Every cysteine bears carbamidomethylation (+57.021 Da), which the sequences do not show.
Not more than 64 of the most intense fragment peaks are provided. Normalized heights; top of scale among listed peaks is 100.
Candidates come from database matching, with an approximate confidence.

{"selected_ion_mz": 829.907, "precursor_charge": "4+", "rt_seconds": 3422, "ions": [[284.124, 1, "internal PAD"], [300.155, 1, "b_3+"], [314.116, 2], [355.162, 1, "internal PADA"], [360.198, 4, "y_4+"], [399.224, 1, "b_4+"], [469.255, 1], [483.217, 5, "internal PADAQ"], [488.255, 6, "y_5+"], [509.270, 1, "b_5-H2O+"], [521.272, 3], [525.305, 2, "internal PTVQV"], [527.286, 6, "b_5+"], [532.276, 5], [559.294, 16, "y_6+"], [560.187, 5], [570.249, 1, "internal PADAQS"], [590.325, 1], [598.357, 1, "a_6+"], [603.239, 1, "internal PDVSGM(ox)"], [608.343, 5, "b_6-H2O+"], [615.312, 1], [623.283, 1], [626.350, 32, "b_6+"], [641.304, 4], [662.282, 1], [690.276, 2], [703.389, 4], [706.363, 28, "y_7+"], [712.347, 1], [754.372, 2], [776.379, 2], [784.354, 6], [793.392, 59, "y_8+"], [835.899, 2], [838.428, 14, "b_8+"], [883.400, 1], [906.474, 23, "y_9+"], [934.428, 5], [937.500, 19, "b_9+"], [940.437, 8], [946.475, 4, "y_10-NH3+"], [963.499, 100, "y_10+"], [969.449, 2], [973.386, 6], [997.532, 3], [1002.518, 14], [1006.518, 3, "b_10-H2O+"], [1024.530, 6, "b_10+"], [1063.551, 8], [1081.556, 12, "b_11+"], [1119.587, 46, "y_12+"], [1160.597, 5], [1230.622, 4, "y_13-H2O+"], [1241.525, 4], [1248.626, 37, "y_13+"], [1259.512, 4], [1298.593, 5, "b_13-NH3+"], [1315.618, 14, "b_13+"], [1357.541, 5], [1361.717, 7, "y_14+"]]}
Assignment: TPTVQVPDVSGM(ox)SPADAQSAIEGVGLSFAQGGAR, 99%
Mods: oxidation on M12; Monoisotopic mass: 3315.6041 Da; Bond coverage: 19 of 33; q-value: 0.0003; From protein: Penicillin-binding protein (pbpD, A0AAI8ZH31); Location: 706-739; Precursor neutral mass: 3315.599 Da

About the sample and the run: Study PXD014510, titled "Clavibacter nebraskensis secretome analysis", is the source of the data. Species: Clavibacter nebraskensis NCPPB 2581. Sample details: material: bacterial secretome; strain: DOAB232 (weakly aggressive); medium: tomato xylem sap (non-host). Protein cleavage by trypsin. The mass spectrometer was Q Exactive.